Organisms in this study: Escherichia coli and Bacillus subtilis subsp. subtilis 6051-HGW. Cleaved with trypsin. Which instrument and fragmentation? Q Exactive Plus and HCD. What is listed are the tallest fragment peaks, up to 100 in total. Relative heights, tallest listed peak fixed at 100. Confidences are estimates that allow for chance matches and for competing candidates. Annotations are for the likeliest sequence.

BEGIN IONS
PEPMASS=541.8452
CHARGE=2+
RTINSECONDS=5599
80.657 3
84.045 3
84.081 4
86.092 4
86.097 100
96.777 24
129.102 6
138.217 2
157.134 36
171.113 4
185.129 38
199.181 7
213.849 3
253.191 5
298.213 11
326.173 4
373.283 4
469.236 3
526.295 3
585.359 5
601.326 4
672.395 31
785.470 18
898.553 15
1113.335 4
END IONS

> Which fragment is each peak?
imm(L/I) 86.097 | b2 185.129 | a2 157.134 | y6 672.395 | y7 785.470 | y8 898.553 | b3 298.213 | y1-18 129.102 | y5 585.359 | PDL internal 326.173 | imm(K-17) 84.081 | y3 373.283

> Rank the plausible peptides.
IALLSPDLLK, secure, 99%

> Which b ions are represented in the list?
b2 and b3.

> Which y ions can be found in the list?
y3, y5, y6, y7 and y8.

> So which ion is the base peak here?
Ion: imm(L/I). m/z: 86.097. Corresponds to the immonium ion of leucine or isoleucine.

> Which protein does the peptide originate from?
Uncharacterized EAL-domain containing protein YkuI (ykuI, O35014, Bacillus subtilis), residues 164 to 173.